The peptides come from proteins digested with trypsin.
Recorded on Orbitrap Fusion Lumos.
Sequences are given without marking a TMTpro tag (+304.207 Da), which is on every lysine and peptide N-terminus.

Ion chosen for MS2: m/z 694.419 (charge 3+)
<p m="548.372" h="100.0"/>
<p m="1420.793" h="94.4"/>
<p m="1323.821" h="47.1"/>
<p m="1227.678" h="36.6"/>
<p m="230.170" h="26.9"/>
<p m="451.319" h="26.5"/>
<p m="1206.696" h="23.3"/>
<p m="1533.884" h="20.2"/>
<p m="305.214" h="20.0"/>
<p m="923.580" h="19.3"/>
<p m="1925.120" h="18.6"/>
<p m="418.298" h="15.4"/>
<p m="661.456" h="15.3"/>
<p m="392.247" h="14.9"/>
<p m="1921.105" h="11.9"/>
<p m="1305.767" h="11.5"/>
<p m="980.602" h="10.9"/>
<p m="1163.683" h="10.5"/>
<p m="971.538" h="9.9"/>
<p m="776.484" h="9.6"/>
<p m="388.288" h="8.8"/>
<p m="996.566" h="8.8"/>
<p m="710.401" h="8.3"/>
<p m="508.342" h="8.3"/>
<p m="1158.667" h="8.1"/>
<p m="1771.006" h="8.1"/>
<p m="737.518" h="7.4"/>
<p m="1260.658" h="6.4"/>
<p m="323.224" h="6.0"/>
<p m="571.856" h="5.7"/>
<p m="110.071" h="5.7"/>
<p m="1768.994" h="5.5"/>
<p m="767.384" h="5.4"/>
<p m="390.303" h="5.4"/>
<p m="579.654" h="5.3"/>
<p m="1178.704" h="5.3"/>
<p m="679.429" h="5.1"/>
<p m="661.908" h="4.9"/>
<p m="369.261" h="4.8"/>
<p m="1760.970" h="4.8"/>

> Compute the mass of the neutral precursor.
Taking the proton mass 1.00728 off the m/z and then multiplying by 3 gives 2080.235 Da.

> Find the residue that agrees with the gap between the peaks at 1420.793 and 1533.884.
Gap 113.091: leucine or isoleucine (L/I), residue mass 113.084.

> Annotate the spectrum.
ion	m/z
y2	548.372
b8	1420.793
y1	451.319
b6	1206.696
b9	1533.884
tag ion	305.214
b3	923.580
y3	661.456
b7	1305.767
b4	980.602
y4	776.484
y8	1158.667
b1	737.518
a6	1178.704
b1++	369.261

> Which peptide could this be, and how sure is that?
1. KGEGPEVDIPK (0.99)

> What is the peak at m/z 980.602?
At m/z 980.602 the ion is b4, which denotes the first 4 residues (KGEG), charge 1+.

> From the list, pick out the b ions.
b1, b3, b4, b6, b7, b8 and b9.